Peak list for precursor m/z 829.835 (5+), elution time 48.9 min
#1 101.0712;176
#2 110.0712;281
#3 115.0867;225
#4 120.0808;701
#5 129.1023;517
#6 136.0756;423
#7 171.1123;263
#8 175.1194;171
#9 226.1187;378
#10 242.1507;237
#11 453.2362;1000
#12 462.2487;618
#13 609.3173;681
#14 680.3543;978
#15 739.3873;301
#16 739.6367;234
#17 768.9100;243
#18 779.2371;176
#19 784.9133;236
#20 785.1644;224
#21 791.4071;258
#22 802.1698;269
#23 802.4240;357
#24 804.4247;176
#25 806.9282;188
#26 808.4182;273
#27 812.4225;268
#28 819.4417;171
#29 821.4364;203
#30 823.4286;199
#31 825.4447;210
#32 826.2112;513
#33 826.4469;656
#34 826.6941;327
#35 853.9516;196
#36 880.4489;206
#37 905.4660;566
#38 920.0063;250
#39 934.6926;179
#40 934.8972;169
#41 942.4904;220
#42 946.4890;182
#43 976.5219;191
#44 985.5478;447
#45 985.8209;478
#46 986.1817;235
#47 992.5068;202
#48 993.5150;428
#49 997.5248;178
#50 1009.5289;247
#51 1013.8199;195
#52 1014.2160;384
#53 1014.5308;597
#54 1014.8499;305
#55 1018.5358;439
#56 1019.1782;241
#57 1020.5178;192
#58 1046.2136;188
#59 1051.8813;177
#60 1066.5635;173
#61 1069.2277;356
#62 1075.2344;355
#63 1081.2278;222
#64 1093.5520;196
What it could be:
#1 IWDAHTVGILPDGRTQMFIATHLLHEVTSPQAFGMVR [probable]
Modified residues: none
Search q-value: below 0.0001
Protein match: 3-isopropylmalate dehydratase large subunit (leuC, B2UPW8)
Protein positions: 9-45
Species: Akkermansia muciniphila
Neutral mass: 4144.139 Da
Order taken from the database: I1-I9, L10-I19, A20-V27, G34-V36
Interpreted peaks:
101.07: Q immonium
110.07: H immonium
120.08: F immonium
175.12: y1
453.24: y8^2
462.25: y4
609.32: y5
680.35: y6
808.42: y7
905.47: y8
992.51: y9
993.52: b9
997.52: y18^2
1051.88: b28^3
1093.55: y10

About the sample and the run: Species sampled: Akkermansia muciniphila ATCC BAA-835. Peptides were generated by digestion with trypsin. Fragmentation by HCD; spectra measured on Orbitrap Exploris 480.